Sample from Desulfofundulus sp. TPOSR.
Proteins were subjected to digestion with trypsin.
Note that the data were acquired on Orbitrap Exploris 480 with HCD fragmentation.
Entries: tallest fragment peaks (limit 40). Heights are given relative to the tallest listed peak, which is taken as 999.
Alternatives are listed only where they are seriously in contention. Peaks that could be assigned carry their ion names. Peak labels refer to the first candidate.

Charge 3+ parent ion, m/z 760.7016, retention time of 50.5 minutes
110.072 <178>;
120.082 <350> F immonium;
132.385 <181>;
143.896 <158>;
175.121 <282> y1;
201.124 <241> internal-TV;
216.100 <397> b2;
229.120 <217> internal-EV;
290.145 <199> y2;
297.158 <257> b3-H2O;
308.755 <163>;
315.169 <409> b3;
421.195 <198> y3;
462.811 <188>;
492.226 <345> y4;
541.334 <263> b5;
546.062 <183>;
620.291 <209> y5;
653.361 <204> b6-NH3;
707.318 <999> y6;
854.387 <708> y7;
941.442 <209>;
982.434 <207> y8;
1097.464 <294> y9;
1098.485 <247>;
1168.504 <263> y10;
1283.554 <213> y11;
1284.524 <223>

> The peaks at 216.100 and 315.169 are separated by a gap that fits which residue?
The observed gap, 99.069, agrees with the residue mass of valine (V), 99.068.

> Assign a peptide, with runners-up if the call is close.
NTVLLEVEVDADQFSQAMDR
Assignment confidence: 0.99
Alternatives: none

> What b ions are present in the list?
b2, b3 and b5.

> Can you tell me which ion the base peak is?
It is y6 at m/z 707.318: the last 6 residues (SQAMDR), charge 1+.

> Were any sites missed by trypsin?
No missed cleavages.